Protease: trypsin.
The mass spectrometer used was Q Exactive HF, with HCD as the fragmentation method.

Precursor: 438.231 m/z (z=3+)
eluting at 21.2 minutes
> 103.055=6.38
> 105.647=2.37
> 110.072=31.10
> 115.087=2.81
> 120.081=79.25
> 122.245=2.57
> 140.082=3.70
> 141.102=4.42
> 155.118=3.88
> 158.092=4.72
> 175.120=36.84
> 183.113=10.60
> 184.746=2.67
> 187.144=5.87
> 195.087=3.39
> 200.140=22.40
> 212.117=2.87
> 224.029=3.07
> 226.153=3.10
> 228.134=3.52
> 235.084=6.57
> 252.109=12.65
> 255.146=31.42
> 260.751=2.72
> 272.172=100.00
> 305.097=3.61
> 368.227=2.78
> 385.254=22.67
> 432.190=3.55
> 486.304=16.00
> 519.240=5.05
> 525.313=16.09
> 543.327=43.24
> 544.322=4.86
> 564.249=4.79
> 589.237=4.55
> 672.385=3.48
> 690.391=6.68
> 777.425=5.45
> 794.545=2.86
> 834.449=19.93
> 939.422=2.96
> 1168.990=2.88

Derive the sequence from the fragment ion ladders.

The precursor ion at m/z 438.231 carries charge 3+, so its neutral mass is 1311.671 Da.

The y ions, taken from the C-terminus, build up from water plus a proton (19.018):
y1 175.120: +156.102 = R
y2 272.172: +97.052 = P
y3 385.254: +113.082 = L/I
y4 486.304: +101.050 = T
y5 543.327: +57.023 = G
y6 690.391: +147.064 = F
y7 777.425: +87.034 = S
y8 834.449: +57.024 = G
Last y ion to whole peptide (MH+): 478.23 = an unread stretch

Combined: [gap 478.23]GSFGTLPR. These steps give only the mass of each gap. Any L could be I.

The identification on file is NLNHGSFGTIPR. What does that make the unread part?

478.23: NLNH, 478.229 by calculation
Total: 1311.668 Da calculated, 1311.671 Da from the precursor.

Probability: 0.99
What each peak is:
mz,ion
110.072,imm H
120.081,imm F
158.092,y1-NH3
175.120,y1
195.087,int HG
200.140,a2
228.134,b2
252.109,int NH
255.146,y2-NH3
272.172,y2
368.227,y3-NH3
385.254,y3
486.304,y4
519.240,b5-NH3
525.313,y5-H2O
543.327,y5
672.385,y6-H2O
690.391,y6
777.425,y7
834.449,y8